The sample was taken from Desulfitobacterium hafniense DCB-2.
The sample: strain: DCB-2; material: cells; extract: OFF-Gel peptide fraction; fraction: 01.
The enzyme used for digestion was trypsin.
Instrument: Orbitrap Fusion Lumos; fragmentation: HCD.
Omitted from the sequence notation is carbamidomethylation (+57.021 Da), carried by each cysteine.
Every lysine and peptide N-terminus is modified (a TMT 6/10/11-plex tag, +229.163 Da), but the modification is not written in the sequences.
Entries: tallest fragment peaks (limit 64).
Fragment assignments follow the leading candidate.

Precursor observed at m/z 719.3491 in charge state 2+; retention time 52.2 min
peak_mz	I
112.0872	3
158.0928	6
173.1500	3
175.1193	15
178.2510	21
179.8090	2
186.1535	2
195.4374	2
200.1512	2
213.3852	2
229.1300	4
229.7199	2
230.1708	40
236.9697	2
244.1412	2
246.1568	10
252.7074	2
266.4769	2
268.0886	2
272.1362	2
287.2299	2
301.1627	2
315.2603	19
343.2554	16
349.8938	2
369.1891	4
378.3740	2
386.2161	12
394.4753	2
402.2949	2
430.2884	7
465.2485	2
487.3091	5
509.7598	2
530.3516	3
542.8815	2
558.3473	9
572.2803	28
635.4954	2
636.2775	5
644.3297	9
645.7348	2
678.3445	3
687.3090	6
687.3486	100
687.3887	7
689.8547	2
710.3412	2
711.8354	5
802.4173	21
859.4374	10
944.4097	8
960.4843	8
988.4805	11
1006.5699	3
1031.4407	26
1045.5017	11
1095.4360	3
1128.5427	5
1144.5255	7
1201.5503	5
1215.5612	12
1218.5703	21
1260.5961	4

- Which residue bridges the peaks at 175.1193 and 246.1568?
  Measured gap 71.0375 versus residue mass 71.0371: a match to alanine (A).

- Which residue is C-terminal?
  Arginine (R)

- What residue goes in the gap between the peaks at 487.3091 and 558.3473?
  The match is alanine (A): gap 71.0382, residue mass 71.0371.

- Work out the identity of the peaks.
  175.12  y1
246.16  y2
636.28  y6
1095.44  y11
343.26  b1
430.29  b2
487.31  b3
558.35  b4
687.39  b5
802.42  b6
859.44  b7
988.48  b8
1045.50  b9
158.09  y1-NH3
229.13  y2-NH3
386.22  y4-CH4SO
572.28  y6-CH4SO
687.31  y7-CH4SO
944.41  y10-CH4SO
1031.44  y11-CH4SO
1128.54  b10-CH4SO
315.26  a1
402.29  a2
530.35  a4
960.48  a8
687.35  precursor-CH4SO++
710.34  precursor-H2O++
112.09  imm(R-NH3)
230.17  whole tag

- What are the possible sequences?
  1. ISGAEDGEGM(+15.99)AR (confidence 99%)

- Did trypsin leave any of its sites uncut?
  None were missed.